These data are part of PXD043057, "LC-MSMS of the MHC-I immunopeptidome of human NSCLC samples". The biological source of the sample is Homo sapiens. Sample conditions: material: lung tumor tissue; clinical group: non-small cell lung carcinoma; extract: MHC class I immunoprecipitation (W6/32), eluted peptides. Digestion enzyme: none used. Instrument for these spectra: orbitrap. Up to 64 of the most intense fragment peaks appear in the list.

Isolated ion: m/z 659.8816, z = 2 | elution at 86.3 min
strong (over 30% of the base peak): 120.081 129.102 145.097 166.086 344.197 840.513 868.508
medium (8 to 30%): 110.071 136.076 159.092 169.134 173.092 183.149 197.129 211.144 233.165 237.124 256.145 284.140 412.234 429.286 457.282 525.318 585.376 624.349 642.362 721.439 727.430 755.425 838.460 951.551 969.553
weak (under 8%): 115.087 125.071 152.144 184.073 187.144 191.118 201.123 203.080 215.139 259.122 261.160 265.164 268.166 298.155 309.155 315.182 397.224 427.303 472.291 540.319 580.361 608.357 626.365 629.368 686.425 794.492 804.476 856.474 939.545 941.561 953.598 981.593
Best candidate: LPWKPVFITAF (75%); or PWKPVFITAFL (25%)
More than one peptide fits the precursor and some of the fragments.
Observed mass: 1317.749 Da
Labelled peaks for the first candidate: imm F at 120.081 | imm W at 159.092 | y1 at 166.086 | a2 at 183.149 | b2 at 211.144 | y2 at 237.124 | internal PVF at 344.197 | b3 at 397.224 | internal PWK at 412.234 | internal PVFI at 457.282 | internal KPVF at 472.291 | b4 at 525.318 | internal PWKPV at 608.357 | internal PVFITA at 629.368 | b6 at 721.439 | internal PWKPVF at 755.425 | a7 at 840.513 | b7 at 868.508 | a8 at 953.598 | b8 at 981.593